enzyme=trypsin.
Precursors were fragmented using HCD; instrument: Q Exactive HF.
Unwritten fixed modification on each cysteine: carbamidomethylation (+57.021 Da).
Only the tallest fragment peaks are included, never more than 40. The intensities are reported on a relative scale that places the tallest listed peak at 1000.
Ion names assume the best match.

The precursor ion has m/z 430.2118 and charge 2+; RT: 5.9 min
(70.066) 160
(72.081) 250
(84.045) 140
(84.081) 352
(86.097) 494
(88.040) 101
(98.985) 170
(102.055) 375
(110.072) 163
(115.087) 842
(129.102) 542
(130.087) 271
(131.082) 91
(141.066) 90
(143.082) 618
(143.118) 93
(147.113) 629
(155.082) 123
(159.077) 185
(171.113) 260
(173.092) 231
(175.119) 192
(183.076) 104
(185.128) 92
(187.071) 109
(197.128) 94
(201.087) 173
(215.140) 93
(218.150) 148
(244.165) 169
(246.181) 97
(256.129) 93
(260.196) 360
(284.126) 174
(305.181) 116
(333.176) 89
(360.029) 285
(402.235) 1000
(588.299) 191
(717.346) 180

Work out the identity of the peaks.
mz,ion
147.113,y1 +K
218.150,y2 +A
305.181,y3 +S
402.235,y4 +P
588.299,y6 +AD
717.346,y7 +E
143.082,b2 +AA
129.102,y1-H2O
130.087,y1-NH3
115.087,a2
131.082,int SA-CO
141.066,int SA-H2O
159.077,int SA
173.092,int AE-CO
183.076,int AE-H2O
187.071,int AD
201.087,int AE
256.129,int PSA
284.126,int ADP
70.066,imm(P)
84.045,imm(E-H2O)
84.081,imm(K-NH3)
88.040,imm(D)
102.055,imm(E)

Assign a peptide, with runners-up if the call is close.
#1 AAEADPSAK (prob. 99%)

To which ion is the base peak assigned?
Ion y4 is the peak at m/z 402.235: the last 4 residues (PSAK), charge 1+.

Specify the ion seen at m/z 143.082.
m/z 143.082 is identified as b2, representing the first 2 residues (AA), charge 1+.

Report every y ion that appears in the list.
y1, y2, y3, y4, y6 and y7.